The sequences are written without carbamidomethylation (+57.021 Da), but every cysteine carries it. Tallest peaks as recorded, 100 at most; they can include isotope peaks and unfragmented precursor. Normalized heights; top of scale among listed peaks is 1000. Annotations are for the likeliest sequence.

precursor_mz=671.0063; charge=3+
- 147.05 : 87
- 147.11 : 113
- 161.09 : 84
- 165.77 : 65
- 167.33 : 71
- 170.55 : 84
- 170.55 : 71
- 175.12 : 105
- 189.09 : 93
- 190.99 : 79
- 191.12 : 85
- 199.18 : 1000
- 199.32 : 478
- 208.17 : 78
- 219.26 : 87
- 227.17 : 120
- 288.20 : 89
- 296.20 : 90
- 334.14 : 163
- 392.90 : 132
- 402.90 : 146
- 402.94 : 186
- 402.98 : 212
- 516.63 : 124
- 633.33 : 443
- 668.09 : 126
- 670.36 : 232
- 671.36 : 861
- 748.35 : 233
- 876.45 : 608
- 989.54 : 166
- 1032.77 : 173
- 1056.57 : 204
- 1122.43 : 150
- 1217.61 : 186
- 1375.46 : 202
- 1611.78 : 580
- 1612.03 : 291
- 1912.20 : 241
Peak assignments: 175.12 y1 | 633.33 y6 | 748.35 y7 | 876.45 y8 | 989.54 y9 | 1217.61 y11 | 227.17 b2 | 296.20 b3-H2O | 199.18 a2
Likeliest peptide: IISTYSENNIKDSNSLGR - fairly high, 90%
Mods: none
Formula: C84H139N25O32
Calculated monoisotopic mass: 2010.0018 Da
Intensity explained: 35%
Bond coverage: 7 of 17
From protein: Dymeclin (A0A3Q0KI24)
Location: 324-341
Organism: Schistosoma mansoni
Stretches of unproven order: S3-E7, S13-G17

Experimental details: Species of origin: Schistosoma mansoni. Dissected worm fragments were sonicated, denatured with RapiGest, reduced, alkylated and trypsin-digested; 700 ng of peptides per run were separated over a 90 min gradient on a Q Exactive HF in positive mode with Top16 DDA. Conditions of this sample: material: esophageal fragment of adult worm; time: adult, 45 days after mouse infection. Digestion: trypsin. Measurements were performed with Q Exactive HF as the instrument.